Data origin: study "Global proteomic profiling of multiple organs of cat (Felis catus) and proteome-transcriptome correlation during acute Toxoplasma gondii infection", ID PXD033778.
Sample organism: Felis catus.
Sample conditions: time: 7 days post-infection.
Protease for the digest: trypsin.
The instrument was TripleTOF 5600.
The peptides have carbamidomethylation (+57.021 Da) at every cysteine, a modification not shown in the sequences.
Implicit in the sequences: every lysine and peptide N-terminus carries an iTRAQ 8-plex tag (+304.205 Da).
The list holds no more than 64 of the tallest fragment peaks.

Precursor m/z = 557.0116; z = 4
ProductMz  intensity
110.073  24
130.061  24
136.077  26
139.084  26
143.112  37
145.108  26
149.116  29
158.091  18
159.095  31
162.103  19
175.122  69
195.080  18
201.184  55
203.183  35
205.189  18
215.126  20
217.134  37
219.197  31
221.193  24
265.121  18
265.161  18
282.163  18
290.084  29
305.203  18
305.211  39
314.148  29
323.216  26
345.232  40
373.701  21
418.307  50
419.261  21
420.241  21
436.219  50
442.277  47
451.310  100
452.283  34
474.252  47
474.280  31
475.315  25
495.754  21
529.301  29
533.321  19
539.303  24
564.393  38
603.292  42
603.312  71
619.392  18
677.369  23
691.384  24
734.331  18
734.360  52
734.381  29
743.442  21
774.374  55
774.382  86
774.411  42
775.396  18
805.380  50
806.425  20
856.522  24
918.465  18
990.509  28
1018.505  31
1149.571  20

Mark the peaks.
175.122 -> y(1), 603.312 -> y(5), 734.360 -> y(6), 805.380 -> y(7), 918.465 -> y(8), 442.277 -> b(1), 529.301 -> b(2), 774.382 -> b(4), 436.219 -> b(5)^2, 1018.505 -> b(6), 158.091 -> y(1)-NH3, 990.509 -> a(6), 110.073 -> imm H, 305.211 -> tag ion

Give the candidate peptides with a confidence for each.
HSMNPFCEIAMEEAVR
Conf.: very high

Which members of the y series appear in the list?
y1, y5, y6, y7 and y8.